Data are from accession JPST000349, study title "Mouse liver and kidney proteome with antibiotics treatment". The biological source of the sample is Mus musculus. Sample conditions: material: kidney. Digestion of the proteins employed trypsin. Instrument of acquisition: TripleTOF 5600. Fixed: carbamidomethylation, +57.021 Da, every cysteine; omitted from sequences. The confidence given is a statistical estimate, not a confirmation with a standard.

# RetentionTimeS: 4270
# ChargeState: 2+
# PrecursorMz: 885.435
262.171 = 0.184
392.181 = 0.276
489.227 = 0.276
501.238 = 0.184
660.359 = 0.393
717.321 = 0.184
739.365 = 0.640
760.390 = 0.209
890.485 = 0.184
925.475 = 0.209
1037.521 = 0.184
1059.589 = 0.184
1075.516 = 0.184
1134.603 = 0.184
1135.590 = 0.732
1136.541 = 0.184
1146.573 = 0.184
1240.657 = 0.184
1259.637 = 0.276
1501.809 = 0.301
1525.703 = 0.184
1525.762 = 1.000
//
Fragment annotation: 660.359 (y6); 1134.603 (y10); 1525.762 (y13 +PM[Oxidation]F); 489.227 (b4)
Proposed sequence: LMPM[Oxidation]FLMVMPGMISR
Estimated confidence: 40%
Runners-up: LMPMFLM[Oxidation]VMPGMISR 30%; LM[Oxidation]PMFLMVMPGMISR 10%; LMPMFLMVM[Oxidation]PGMISR 10%
The fragments leave the site open.
Protein match: Sodium/glucose cotransporter 2 (Slc5a2, Q923I7)
Organism: Mus musculus
Neutral mass: 1768.855 Da